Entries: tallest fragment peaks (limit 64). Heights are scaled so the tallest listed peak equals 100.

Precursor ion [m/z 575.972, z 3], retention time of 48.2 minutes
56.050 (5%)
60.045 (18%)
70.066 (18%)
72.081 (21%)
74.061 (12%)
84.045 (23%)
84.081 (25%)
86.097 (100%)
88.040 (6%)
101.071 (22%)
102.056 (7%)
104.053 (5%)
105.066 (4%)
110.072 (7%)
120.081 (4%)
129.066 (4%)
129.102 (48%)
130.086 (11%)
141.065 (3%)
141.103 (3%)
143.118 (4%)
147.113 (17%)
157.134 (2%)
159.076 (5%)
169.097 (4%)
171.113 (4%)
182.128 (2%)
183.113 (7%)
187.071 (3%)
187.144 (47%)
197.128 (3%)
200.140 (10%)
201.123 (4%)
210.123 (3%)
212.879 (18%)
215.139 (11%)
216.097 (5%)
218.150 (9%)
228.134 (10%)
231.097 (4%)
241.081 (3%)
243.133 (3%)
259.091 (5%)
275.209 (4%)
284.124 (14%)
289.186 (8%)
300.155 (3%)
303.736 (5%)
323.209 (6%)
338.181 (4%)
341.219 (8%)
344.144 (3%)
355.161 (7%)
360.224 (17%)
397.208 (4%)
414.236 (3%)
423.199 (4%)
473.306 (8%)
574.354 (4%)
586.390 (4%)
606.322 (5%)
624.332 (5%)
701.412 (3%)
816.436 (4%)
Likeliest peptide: QVLPADASQDDLIAAAK 99%
Calculated mass: 1724.8945 Da
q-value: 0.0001
From protein: Leucine--tRNA ligase (leuS, A0ABN9YPF6)
Residues: 764-780
Measured neutral mass: 1724.894 Da
Residues whose order the peaks leave open: Q1-V2, P4-D6, A7-Q9
Peaks accounted for:
| m/z | ion |
|---|---|
| 147.113 | y1 +K |
| 74.061 | y1(2+) |
| 218.150 | y2 +A |
| 289.186 | y3 +A |
| 360.224 | y4 +A |
| 473.306 | y5 +I |
| 586.390 | y6 +L |
| 701.412 | y7 +D |
| 816.436 | y8 +D |
| 228.134 | b2 +QV |
| 341.219 | b3 +L |
| 624.332 | b6 +PAD |
| 129.102 | y1-H2O |
| 130.086 | y1-NH3 |
| 201.123 | y2-NH3 |
| 210.123 | b2-H2O |
| 323.209 | b3-H2O |
| 606.322 | b6-H2O |
| 101.071 | a1 |
| 200.140 | a2 |
| 141.065 | internal AS-H2O |
| 141.103 | internal PA-CO |
| 159.076 | internal AS |
| 169.097 | internal PA |
| 187.071 | internal AD |
| 216.097 | internal SQ |
| 284.124 | internal PAD |
| 344.144 | internal DDL |
| 355.161 | internal PADA |
| 397.208 | internal LPAD |
| 60.045 | imm S |
| 70.066 | imm P |
| 72.081 | imm V |
| 84.045 | imm Q-NH3 |
| 84.081 | imm K-NH3 |
| 86.097 | imm L/I |
| 88.040 | imm D |

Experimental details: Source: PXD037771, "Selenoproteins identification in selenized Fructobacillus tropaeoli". Sampled organism(s): Fructobacillus tropaeoli. Sample details: strain: CRL 2034; material: cell-free extract; medium: MRSf; time: 24 h growth; extract: size-exclusion chromatography selenium peak fraction, trypsin digest. The digesting enzyme was trypsin. Run on Q Exactive HF, fragmented with HCD.